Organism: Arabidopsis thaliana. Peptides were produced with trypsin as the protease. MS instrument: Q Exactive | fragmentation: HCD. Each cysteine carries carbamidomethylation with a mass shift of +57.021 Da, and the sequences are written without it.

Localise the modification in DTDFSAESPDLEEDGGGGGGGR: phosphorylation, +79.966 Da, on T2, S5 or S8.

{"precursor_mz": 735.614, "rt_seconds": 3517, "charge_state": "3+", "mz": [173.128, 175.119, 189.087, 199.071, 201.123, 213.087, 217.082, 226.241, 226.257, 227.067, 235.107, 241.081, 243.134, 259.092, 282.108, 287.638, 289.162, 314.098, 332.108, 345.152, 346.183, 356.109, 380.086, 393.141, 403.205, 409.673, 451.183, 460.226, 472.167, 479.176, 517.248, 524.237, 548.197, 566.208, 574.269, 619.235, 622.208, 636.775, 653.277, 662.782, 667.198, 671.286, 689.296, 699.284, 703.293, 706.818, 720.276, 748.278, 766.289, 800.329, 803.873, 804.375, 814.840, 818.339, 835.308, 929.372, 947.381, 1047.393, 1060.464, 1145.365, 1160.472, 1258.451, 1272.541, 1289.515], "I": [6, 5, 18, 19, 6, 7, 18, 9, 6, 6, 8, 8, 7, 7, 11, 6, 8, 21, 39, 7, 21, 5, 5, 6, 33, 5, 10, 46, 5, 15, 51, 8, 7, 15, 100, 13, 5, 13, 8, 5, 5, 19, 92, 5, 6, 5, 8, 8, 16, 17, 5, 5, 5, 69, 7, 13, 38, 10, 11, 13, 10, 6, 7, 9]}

Site = S8; peptide = DTDFSAES[Phospho]PDLEEDGGGGGGGR. Checked against b5 at 566.208, y15++ at 720.276 and b7 at 766.289: S8 fits, no fit for S5. Fits S8, not T2: b2 at 217.082, b3 at 332.108 and b7 at 766.289.

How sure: 0.99
Identified fragments: 175.119 y1 | 189.087 a2 | 199.071 b2-H2O | 213.087 internal PD | 217.082 b2 | 235.107 internal FS | 241.081 internal EE-H2O | 243.134 internal LE | 259.092 internal EE | 287.638 y8++ | 289.162 y3 | 314.098 b3-H2O | 332.108 b3 | 345.152 y9++ | 346.183 y4 | 380.086 internal S[Phospho]PD | 403.205 y5 | 409.673 y10++ | 451.183 a4 | 460.226 y6 | 479.176 b4 | 517.248 y7 | 548.197 b5-H2O | 566.208 b5 | 574.269 y8 | 619.235 b6-H2O | 636.775 y14++ | 671.286 y9-H2O | 689.296 y9 | 699.284 internal PDLEED | 720.276 y15++ | 748.278 b7-H2O | 766.289 b7 | 800.329 y10-H2O | 814.840 y18-H3PO4++ | 818.339 y10 | 835.308 b8-H3PO4 | 929.372 y11-H2O | 947.381 y11 | 1047.393 b10-H3PO4 | 1060.464 y12 | 1145.365 b10 | 1160.472 b11-H3PO4 | 1258.451 b11 | 1272.541 y14 | 1289.515 b12-H3PO4